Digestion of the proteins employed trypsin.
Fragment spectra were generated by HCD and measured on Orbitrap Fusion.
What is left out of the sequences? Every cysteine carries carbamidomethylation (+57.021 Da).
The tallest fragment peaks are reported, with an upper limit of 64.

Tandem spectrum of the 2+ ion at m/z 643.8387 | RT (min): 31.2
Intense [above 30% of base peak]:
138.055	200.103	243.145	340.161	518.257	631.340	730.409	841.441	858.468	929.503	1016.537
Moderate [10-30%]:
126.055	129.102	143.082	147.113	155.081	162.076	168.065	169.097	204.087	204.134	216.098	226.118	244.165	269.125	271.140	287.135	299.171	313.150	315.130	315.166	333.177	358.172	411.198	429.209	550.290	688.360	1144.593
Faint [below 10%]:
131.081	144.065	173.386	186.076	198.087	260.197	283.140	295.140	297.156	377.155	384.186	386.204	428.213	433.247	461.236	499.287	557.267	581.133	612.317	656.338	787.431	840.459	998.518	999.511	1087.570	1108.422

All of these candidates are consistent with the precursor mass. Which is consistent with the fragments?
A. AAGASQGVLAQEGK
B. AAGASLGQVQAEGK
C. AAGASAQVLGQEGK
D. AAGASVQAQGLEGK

Best fit: C

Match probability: 99%
Assignments: y1-18 (129.102), b2 (143.082), y1 (147.113), int(GAS-18) (198.087), b3 (200.103), y2 (204.134), int(GAS) (216.098), a4 (243.145), int(SAQ-18) (269.125), b4 (271.140), int(SAQ) (287.135), int(AQV) (299.171), int(GQE) (315.130), y3-18 (315.166), y3 (333.177), b5-18 (340.161), b5 (358.172), int(SAQV) (386.204), b6-18 (411.198), int(LGQE) (428.213), b6 (429.209), y4 (461.236), y5 (518.257), b7 (557.267), y6 (631.340), b8 (656.338), y7 (730.409), y8-18 (840.459), y8-17 (841.441), y8 (858.468), y9 (929.503), y10-18 (998.518), y10-17 (999.511), y10 (1016.537), y11 (1087.570), y12 (1144.593)